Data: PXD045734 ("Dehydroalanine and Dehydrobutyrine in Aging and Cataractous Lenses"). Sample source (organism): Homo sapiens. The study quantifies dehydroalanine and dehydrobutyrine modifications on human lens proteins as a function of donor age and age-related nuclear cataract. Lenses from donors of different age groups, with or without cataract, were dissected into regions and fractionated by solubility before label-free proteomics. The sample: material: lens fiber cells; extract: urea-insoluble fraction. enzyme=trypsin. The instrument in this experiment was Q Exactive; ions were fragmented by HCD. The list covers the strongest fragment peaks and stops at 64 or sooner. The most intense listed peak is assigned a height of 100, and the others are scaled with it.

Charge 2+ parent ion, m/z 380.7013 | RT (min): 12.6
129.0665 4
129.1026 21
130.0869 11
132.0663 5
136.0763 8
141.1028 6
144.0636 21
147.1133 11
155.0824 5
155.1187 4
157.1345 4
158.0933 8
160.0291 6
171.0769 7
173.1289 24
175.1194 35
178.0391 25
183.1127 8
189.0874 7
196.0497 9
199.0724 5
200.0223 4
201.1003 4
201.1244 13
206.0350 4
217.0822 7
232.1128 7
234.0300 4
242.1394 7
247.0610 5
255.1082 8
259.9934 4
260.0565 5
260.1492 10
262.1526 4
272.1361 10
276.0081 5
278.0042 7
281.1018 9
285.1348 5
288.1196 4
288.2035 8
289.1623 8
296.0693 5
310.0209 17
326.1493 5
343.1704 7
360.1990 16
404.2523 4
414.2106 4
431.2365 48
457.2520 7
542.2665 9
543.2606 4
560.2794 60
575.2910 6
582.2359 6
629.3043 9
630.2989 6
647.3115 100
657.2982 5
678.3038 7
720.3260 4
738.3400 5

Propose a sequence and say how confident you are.
LSEAANR (very strong, 99%)

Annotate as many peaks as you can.
175.1194 -> y1, 289.1623 -> y2, 360.1990 -> y3, 431.2365 -> y4, 560.2794 -> y5, 647.3115 -> y6, 201.1244 -> b2, 158.0933 -> y1-NH3, 272.1361 -> y2-NH3, 343.1704 -> y3-NH3, 414.2106 -> y4-NH3, 542.2665 -> y5-H2O, 629.3043 -> y6-H2O, 183.1127 -> b2-H2O, 173.1289 -> a2, 189.0874 -> int. SE-CO, 199.0724 -> int. SE-H2O, 217.0822 -> int. SE, 288.1196 -> int. SEA

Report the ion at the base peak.
Ion y6 is the peak at m/z 647.3115: the last 6 residues (SEAANR), charge 1+.

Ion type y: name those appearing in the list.
y1, y2, y3, y4, y5 and y6.

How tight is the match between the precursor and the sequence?
+0.7 ppm, based on a calculated m/z of 380.7010.